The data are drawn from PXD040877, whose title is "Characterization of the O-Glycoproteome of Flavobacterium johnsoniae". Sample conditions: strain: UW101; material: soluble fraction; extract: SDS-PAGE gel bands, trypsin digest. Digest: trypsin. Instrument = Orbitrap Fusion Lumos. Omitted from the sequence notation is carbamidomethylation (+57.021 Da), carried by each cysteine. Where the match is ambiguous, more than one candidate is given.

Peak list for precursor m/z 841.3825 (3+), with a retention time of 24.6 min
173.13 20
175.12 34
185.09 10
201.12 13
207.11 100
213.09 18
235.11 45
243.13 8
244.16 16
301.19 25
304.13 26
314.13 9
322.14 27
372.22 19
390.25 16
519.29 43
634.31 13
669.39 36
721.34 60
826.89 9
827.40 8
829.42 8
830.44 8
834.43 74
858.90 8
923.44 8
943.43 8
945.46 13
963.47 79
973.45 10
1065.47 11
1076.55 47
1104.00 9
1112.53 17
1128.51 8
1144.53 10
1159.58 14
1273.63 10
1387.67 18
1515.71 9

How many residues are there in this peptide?
Number of residues: 21.

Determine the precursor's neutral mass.
2521.126 Da, from (m/z − 1.00728) × 3.

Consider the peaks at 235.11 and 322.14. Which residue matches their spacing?
The spacing of 87.03 matches serine (S), whose residue mass is 87.03.

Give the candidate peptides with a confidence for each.
AYSLENQHQNNM(ox)IELSDESKR (very high)

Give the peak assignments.
175.12	y1
390.25	y3
519.29	y4
634.31	y5
721.34	y6
834.43	y7
963.47	y8
1076.55	y9
858.90	y14(2+)
1144.53	y19(2+)
235.11	b2
322.14	b3
943.43	b8
945.46	y8-H2O
1159.58	y10-CH4SO
1273.63	y11-CH4SO
1387.67	y12-CH4SO
1112.53	y19-CH4SO(2+)
304.13	b3-H2O
207.11	a2
173.13	internal SL-CO
201.12	internal SL
243.13	internal LE

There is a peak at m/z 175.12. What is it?
The ion y1 accounts for m/z 175.12: the last residue (R), charge 1+.